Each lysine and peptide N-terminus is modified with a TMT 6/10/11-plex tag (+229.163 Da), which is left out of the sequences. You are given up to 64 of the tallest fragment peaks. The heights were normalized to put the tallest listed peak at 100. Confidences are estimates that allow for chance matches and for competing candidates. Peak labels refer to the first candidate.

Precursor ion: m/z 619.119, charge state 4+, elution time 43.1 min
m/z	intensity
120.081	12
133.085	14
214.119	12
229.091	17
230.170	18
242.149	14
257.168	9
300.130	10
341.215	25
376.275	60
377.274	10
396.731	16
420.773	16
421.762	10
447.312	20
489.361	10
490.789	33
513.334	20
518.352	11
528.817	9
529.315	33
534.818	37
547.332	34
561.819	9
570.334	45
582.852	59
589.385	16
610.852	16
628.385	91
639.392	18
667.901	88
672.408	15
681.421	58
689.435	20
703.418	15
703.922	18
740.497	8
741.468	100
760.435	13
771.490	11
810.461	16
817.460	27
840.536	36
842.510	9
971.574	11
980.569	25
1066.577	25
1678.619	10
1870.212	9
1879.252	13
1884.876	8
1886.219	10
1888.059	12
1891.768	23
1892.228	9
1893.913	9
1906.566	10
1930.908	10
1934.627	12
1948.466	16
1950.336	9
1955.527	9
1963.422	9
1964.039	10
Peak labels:
376.28: y1
513.33: y2
257.17: y2++
681.42: y4
341.22: y4++
810.46: y5
980.57: y7
490.79: y7++
547.33: y8++
582.85: y9++
639.39: y10++
667.90: y11++
703.42: y12++
760.44: y13++
817.46: y14++
529.32: b3
628.39: b4
741.47: b5
840.54: b6
396.73: y5-H2O++
214.12: int. VN
229.09: int. NN
242.15: int. AGL
300.13: int. NNA
230.17: intact tag
703.92: y12++ iso1
Match: AIDVLVNNAGLALGLEPAHK - probable, 90%
PTMs: only the fixed ones
Molecular formula: C106[13C]8H191N27[15N]2O31
Theoretical neutral mass: 2472.4470 Da
Explained intensity: 62%
Neutral mass: 2472.447 Da
Residues the ladder does not order: A1-D3, G14-L15, P17-A18

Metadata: Digested with trypsin. The method of fragmentation was HCD.